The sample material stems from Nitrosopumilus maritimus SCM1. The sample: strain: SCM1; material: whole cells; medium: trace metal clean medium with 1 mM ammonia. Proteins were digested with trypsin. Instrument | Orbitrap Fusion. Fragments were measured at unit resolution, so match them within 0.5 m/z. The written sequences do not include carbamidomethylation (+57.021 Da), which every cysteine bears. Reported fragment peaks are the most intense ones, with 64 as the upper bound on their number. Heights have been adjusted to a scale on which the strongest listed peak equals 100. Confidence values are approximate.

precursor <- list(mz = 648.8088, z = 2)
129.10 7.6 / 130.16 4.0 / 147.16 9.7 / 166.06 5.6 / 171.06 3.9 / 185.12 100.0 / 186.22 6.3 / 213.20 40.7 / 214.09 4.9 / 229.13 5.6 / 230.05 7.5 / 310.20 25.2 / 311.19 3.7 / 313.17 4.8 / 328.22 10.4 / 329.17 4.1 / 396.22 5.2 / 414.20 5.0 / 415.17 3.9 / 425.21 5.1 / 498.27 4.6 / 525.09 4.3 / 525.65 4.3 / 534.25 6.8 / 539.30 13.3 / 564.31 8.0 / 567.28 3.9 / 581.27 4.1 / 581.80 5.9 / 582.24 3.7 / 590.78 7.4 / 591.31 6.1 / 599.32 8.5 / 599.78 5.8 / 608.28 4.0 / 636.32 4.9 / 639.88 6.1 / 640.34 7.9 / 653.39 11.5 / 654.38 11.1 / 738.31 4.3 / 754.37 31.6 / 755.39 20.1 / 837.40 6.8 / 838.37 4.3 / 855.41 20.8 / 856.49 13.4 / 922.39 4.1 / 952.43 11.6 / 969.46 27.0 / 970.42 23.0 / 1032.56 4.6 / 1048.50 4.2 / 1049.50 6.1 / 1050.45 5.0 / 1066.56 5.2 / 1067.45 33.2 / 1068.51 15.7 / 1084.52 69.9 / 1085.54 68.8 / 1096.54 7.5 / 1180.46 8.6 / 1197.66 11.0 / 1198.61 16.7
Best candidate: VLDNTTNNDYK (99%)
Modified residues: none
Intensity explained: 63%
Cleavages seen: 8 of 10
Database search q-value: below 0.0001
From protein: Small ribosomal subunit protein eS8 (rps8e, A9A203)
Protein positions: 80-90
Neutral mass: 1295.603 Da
Residues whose order the peaks leave open: N8-Y10
Explained peaks: 185.12 [a2+], 1084.52 [y9+], 213.20 [b2+], 1067.45 [y9-NH3+], 754.37 [y6+], 969.46 [y8+], 310.20 [y2+ or b3-H2O+], 855.41 [y7+], 755.39 [y6+ iso1], 1068.51 [y9-NH3+ iso1], 856.49 [y7+ iso1], 539.30 [y4+], 952.43 [y8-NH3+], 653.39 [y5+], 1197.66 [y10+], 328.22 [b3+], 147.16 [y1+], 1180.46 [y10-NH3+], 599.32 [y10++], 129.10 [y1-H2O+], 837.40 [y7-H2O+], 639.88 [prec-H2O++], 1066.56 [y9-H2O+], 414.20 [a4+], 636.32 [y5-NH3+]